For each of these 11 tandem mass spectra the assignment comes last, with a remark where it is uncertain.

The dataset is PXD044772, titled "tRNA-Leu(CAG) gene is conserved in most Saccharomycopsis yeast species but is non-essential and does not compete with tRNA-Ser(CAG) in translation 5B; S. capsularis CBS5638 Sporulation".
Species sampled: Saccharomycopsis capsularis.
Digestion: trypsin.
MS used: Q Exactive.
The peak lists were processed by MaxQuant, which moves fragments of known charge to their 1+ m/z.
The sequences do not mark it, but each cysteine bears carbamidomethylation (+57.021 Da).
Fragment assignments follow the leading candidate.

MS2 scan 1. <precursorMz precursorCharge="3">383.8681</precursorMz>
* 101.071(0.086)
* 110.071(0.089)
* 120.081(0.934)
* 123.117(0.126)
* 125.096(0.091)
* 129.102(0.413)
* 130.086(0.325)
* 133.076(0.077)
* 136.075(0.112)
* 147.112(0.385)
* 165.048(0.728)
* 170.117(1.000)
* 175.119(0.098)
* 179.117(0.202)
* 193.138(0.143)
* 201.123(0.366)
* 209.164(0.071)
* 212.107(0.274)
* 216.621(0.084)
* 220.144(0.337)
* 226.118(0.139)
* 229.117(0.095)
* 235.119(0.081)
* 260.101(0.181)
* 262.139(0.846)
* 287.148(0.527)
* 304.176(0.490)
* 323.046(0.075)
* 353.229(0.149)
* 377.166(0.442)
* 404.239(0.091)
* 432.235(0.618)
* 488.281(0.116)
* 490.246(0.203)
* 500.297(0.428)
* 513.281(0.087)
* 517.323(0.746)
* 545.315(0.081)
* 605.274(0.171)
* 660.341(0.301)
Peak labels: 120.081 immonium F, 262.139 y2, 517.323 a4, 432.235 b3, 377.166 y3, 129.102 y1-H2O, 147.112 y1, 130.086 y1-NH3, 660.341 b5, 490.246 y4, 605.274 y5, 404.239 a3, 216.621 b3++, 545.315 b4
Peptide: FR[Methyl]NIDIDDK
Match probability: 55%

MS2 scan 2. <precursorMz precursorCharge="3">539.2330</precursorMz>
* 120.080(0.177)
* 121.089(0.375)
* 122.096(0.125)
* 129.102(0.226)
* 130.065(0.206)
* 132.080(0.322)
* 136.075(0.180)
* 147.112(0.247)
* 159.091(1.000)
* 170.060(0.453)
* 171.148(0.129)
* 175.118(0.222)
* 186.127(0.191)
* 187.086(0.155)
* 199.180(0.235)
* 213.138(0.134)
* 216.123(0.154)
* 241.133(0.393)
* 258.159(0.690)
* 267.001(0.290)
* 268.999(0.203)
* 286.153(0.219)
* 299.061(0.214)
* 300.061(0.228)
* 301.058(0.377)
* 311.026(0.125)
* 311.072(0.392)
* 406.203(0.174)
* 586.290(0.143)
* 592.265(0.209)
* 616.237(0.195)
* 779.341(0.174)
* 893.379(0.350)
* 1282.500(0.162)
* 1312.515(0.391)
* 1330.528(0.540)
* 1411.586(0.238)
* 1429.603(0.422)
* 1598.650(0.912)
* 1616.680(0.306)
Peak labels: 159.091 immonium W, 258.159 a2, 1330.528 y13, 1429.603 y14, 1312.515 y13-H2O, 893.379 b8, 1411.586 y14-H2O, 175.118 y1, 286.153 b2, 592.265 y6, 616.237 y12++, 779.341 b7, 406.203 y4
Peptide: WVVVGAENMGEGSSR with a calcium ion in place of two protons (+37.947 Da); the site is not settled
Match probability: 90%

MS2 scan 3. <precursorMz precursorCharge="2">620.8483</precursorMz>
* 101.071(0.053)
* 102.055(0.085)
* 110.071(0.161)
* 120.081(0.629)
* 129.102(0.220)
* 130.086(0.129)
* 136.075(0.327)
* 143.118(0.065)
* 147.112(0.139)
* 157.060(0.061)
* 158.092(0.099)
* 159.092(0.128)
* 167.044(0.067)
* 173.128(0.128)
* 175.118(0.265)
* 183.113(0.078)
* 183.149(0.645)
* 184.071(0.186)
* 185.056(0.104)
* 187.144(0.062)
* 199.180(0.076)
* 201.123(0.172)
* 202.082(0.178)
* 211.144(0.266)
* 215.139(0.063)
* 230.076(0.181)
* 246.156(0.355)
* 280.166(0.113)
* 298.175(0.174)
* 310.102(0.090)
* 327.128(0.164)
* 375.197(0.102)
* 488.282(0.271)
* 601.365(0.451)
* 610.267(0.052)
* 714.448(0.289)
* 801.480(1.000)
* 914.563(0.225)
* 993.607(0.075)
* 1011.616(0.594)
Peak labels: 801.480 y7, 183.149 PL-CO internal, 1011.616 y9, 601.365 y5, 246.156 y2, 714.448 y6, 488.282 y4, 211.144 PL internal, 175.118 y1, 914.563 y8, 230.076 b2, 202.082 a2, 298.175 PLS internal, 201.123 LS internal, 327.128 b3, 173.128 LS-CO internal, 280.166 PLS-H2O internal, 158.092 y1-NH3, 310.102 b3-NH3, 183.113 LS-H2O internal, 993.607 y9-H2O
Peptide: NDPLSLLVE[Methyl]AR
Match probability: 60%

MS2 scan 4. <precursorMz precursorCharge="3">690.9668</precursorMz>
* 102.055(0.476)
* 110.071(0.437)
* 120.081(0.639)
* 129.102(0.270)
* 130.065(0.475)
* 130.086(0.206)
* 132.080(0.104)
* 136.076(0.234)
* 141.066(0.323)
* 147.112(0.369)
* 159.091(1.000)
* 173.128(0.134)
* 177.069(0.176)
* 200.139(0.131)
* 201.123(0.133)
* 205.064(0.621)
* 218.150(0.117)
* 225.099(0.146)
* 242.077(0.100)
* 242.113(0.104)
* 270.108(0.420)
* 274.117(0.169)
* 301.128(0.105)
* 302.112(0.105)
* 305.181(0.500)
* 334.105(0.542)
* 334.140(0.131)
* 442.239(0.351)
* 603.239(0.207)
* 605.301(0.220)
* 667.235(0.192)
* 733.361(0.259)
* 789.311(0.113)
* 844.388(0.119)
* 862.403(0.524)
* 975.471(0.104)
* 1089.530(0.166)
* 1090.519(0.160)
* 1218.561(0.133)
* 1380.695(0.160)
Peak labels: 159.091 immonium W, 120.081 immonium F, 205.064 b2, 334.105 b3, 862.403 y7, 305.181 y3, 102.055 immonium E, 110.071 immonium H, 270.108 b3-CH4SO, 147.112 y1, 442.239 y4, 141.066 b2-CH4SO, 129.102 y1-H2O, 733.361 y6, 136.076 immonium Y, 605.301 y5, 603.239 b6-CH4SO, 130.086 y1-NH3, 667.235 b6, 177.069 a2, 274.117 DW-CO internal, 1089.530 y9, 225.099 HS internal, 201.123 y2-NH3, 1218.561 y10, 200.139 y2-H2O, 334.140 GQ[Deamidated]F internal, 844.388 y7-H2O, 218.150 y2, 301.128 YH internal, 302.112 DW internal
Peptide: M[Oxidation]GQ[Deamidated]FADWENLEQYHSAK
Match probability: 99%
Theoretical neutral mass: 2069.8789 Da | Mass error: -0.2 ppm | Order not shown by the fragments: M1-G2, F4-D6, N9-L10

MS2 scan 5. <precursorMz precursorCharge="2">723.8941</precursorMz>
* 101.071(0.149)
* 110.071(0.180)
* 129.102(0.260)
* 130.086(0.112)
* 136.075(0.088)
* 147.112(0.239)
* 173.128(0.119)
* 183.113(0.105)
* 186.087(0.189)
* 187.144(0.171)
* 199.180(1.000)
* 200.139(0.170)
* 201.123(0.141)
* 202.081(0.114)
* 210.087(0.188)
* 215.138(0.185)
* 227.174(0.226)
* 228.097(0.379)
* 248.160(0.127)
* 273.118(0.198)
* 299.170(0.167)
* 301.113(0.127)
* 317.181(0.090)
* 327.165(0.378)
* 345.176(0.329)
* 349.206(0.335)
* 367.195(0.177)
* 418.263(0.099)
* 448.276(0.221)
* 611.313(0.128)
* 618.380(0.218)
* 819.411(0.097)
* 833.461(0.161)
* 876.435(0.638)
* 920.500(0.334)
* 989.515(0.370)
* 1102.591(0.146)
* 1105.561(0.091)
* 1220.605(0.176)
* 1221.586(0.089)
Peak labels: 199.180 a2, 349.206 y3, 920.500 y9, 129.102 y1-H2O, 147.112 y1, 227.174 b2, 448.276 y4, 618.380 y6, 273.118 GQS internal, 1220.605 y12, 299.170 QGI internal, 833.461 y8, 101.071 immonium Q, 301.113 N[Deamidated]GQ internal, 248.160 y2, 130.086 y1-NH3
Peptide: LLN[Deamidated]GQSSQGIVTTK
Match probability: 98%
Theoretical neutral mass: 1445.7726 Da | Mass error: +0.7 ppm | Order not shown by the fragments: N3-Q5, S7-Q8, G9-I10

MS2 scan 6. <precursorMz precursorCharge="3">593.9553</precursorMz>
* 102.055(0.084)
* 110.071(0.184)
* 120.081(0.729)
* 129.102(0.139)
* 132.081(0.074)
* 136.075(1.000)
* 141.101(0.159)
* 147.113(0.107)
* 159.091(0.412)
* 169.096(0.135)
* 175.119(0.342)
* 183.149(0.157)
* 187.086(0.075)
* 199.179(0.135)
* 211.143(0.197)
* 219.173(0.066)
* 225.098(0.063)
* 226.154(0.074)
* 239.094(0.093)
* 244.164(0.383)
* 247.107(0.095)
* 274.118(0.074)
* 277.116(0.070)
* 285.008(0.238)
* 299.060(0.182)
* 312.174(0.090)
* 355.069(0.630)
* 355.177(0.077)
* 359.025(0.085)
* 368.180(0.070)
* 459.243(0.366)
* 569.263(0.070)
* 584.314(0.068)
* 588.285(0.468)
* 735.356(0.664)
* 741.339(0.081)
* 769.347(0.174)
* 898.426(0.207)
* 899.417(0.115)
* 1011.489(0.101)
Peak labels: 136.075 immonium Y, 120.081 immonium F, 735.356 y5, 588.285 y4, 159.091 immonium W, 459.243 y3, 175.119 y1, 898.426 y6, 211.143 b2, 110.071 immonium H, 769.347 b7, 141.101 PA-CO internal, 183.149 a2, 169.096 PA internal, 1011.489 y7, 312.174 y2, 102.055 immonium E, 355.177 PAW internal, 277.116 FE internal, 368.180 y5++
Peptide: LPAWN[Deamidated]GELYFEFHR
Match probability: 90%
Theoretical neutral mass: 1778.8417 Da | Mass error: +1.4 ppm | Order not shown by the fragments: L1-P2, A3-E7

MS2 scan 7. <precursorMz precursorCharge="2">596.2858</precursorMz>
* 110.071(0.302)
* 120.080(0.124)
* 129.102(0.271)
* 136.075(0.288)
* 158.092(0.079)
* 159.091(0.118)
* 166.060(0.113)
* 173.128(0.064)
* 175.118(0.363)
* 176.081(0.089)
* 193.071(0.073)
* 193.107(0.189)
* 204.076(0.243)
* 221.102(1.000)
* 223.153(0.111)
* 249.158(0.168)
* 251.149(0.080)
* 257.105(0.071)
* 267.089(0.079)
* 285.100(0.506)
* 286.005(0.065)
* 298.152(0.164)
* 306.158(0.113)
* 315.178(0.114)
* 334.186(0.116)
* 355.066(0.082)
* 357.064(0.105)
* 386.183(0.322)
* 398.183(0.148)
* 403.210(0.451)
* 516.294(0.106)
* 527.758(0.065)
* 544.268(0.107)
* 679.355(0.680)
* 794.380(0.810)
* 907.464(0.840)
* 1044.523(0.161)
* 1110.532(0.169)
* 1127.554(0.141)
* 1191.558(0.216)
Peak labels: none
Peptide: not identified

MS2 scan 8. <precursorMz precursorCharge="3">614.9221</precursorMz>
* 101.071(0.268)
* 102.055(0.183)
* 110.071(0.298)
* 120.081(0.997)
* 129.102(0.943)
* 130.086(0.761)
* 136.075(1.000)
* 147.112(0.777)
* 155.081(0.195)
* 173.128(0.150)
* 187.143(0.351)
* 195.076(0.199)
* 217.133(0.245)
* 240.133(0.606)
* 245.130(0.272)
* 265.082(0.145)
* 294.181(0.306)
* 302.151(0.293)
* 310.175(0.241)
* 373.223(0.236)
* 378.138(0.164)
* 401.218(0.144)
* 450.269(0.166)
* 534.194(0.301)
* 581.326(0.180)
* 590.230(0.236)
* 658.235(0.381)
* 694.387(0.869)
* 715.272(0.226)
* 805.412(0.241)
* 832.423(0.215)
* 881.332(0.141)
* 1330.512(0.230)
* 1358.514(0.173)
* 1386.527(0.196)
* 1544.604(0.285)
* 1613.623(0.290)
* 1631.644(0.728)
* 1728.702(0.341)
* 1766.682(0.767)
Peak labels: 136.075 immonium Y, 120.081 immonium F, 129.102 y1-H2O, 147.112 y1, 130.086 y1-NH3, 1631.644 y13, 1728.702 y14, 1613.623 y13-H2O, 1544.604 y12, 101.071 immonium Q, 310.175 y2, 195.076 b2-NH3, 102.055 immonium E
Peptide: NPSEVTQDEYNAFYK + a calcium ion in place of two protons (+37.947 Da) (site open)
Match probability: 40%

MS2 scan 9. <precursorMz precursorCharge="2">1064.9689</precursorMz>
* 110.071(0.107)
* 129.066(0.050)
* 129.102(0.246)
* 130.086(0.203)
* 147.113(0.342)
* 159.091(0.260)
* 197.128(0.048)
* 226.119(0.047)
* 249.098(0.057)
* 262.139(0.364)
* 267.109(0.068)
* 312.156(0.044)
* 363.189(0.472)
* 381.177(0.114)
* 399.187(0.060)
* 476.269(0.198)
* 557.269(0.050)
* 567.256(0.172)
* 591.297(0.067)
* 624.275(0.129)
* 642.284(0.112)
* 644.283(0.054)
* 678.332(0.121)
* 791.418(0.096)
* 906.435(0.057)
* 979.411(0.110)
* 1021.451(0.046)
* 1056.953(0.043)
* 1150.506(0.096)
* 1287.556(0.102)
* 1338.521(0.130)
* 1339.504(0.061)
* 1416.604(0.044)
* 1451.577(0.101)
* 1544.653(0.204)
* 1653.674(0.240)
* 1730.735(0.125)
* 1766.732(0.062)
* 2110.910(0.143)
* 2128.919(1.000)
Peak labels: 2128.919 precursor, 363.189 y3, 262.139 y2, 147.113 y1, 159.091 immonium W, 129.102 y1-H2O, 1653.674 b15, 130.086 y1-NH3, 476.269 y4, 1338.521 b12, 678.332 y6, 1451.577 b13, 791.418 y7, 591.297 y5, 1766.732 b16, 906.435 y8, 129.066 GA internal, 1021.451 y9, 312.156 b3-NH3
Peptide: QLSVWGADNDDDISDITDK, carrying a sodium ion in place of a proton (+21.982 Da) at an undetermined site
Match probability: 90%

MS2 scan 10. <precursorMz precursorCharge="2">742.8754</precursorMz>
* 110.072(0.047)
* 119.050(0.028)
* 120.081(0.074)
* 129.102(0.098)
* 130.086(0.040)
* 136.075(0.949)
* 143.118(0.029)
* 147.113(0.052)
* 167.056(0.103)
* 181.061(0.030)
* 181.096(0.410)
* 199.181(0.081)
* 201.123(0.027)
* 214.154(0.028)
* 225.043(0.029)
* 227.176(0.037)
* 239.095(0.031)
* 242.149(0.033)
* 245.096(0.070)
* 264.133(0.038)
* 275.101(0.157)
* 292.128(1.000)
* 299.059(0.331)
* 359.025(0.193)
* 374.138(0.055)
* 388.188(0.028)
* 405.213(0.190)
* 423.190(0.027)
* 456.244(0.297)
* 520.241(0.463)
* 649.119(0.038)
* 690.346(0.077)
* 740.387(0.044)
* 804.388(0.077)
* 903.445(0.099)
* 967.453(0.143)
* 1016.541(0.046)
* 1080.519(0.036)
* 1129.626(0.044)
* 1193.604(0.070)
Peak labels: 292.128 b2, 136.075 immonium Y, 520.241 y4, 456.244 y4-CH4SO, 405.213 b3, 275.101 b2-NH3, 967.453 y8, 129.102 y1-H2O, 199.181 II-CO internal, 804.388 y7, 690.346 y6, 245.096 PM[Oxidation] internal, 1193.604 y10, 374.138 PM[Oxidation]E internal, 147.113 y1, 1016.541 y9-CH4SO, 740.387 y7-CH4SO, 1129.626 y10-CH4SO, 130.086 y1-NH3, 264.133 a2, 227.176 II internal, 1080.519 y9, 242.149 QI internal, 214.154 QI-CO internal, 388.188 b3-NH3, 423.190 y3
Peptide: YQIIYNGLPM[Oxidation]EK
Match probability: 99%
Theoretical neutral mass: 1483.7381 Da | Mass error: -1.2 ppm | Order not shown by the fragments: Y1-Q2, G7-L8, M10-E11

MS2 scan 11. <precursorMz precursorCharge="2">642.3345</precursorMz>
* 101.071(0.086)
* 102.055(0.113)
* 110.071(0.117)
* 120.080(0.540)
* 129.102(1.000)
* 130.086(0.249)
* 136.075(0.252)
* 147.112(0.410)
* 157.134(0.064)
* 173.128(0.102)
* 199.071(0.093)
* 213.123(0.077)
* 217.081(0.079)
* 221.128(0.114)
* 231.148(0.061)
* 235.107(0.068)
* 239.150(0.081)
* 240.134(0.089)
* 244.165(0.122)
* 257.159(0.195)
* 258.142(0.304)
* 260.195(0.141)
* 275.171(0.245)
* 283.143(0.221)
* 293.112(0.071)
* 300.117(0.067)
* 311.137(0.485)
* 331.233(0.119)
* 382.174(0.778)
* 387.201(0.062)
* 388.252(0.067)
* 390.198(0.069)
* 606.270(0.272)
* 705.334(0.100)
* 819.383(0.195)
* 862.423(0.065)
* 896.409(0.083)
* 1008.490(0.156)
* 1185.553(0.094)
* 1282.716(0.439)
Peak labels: 129.102 y1-H2O, 120.080 immonium F, 147.112 y1, 258.142 y2-NH3, 136.075 immonium Y, 130.086 y1-NH3, 275.171 y2, 257.159 y2-H2O, 1008.490 y8, 102.055 immonium E, 101.071 immonium Q, 896.409 b7, 388.252 y3, 862.423 y7-NH3, 387.201 b3-H2O
Peptide: KFEQAYQ[Deamidated]LQK
Match probability: 75%
Also possible: KFEQ[Deamidated]AYQLQK, 10%
The fragments leave the site open.